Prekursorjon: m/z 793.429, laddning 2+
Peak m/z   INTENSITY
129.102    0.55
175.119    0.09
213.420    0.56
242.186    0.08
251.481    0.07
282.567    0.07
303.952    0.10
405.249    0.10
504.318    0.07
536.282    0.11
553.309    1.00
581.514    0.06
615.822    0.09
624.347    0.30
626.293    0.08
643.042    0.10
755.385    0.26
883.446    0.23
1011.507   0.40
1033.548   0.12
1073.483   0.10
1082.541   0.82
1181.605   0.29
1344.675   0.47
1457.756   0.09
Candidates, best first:
  KLYVAQQMAPPSPR: 99%
Chemical formula: C71H116N20O19S | Intensity explained: 71% | Measured neutral mass: 1584.843 Da | Residues whose order the peaks leave open: P10-P13
Fragment assignments: 175.119 -> y1, 242.186 -> b2, 405.249 -> b3, 504.318 -> b4, 536.282 -> y5-NH3, 553.309 -> y5, 624.347 -> y6, 755.385 -> y7, 883.446 -> y8, 1011.507 -> y9, 1033.548 -> b9, 1082.541 -> y10, 1181.605 -> y11, 1344.675 -> y12, 1457.756 -> y13

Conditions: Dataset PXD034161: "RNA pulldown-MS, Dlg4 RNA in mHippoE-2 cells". Source species: Mus musculus. Recorded for this sample: strain: mHippoE-2; material: hippocampal cell line lysate; extract: RNA pulldown, streptavidin-agarose, biotin elution. Enzyme: trypsin. Recorded on Q Exactive HF.